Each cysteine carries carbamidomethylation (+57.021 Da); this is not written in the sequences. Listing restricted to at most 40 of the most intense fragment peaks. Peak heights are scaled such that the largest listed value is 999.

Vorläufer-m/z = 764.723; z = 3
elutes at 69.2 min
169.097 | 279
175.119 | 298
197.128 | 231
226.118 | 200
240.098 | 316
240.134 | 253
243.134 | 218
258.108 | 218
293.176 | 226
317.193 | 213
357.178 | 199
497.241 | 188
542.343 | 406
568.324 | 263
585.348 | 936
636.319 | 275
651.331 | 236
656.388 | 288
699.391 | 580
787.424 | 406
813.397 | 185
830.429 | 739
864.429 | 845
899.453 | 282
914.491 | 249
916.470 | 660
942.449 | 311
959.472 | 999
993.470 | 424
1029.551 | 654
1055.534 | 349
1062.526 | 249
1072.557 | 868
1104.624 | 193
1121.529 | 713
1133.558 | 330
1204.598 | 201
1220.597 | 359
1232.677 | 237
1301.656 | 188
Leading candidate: KCVTFEVEQVIEMNPK(+43.01)AAR
Certainty: fairly high, 90%
Lower-ranked matches: none in contention
PTMs: carbamylation on K16
Formula: C98H162N28O31S2
Monoisotopic mass: 2291.1402 Da
Bond coverage: 11 of 18
Order taken from the database: K1-F5, E6-V7, P15-K16
What each peak is: 175.119 is y1+ | 240.098 is internal-EQ-H2O | 243.134 is internal-IE | 258.108 is internal-EQ | 293.176 is y5++ | 317.193 is y3+ | 357.178 is internal-VEQ | 497.241 is b8++ | 568.324 is y5-NH3+ | 585.348 is y5+ | 636.319 is b5+ | 699.391 is y6+ | 813.397 is y7-NH3+ | 830.429 is y7+ | 864.429 is b7+ | 942.449 is y8-NH3+ | 959.472 is y8+ | 993.470 is b8+ | 1055.534 is y9-NH3+ | 1072.557 is y9+ | 1121.529 is b9+ | 1220.597 is b10+

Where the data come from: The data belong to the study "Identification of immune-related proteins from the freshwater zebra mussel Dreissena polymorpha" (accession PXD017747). The sample material stems from Dreissena polymorpha. Peptides were produced with trypsin as the protease. Acquisition was done on Q Exactive HF.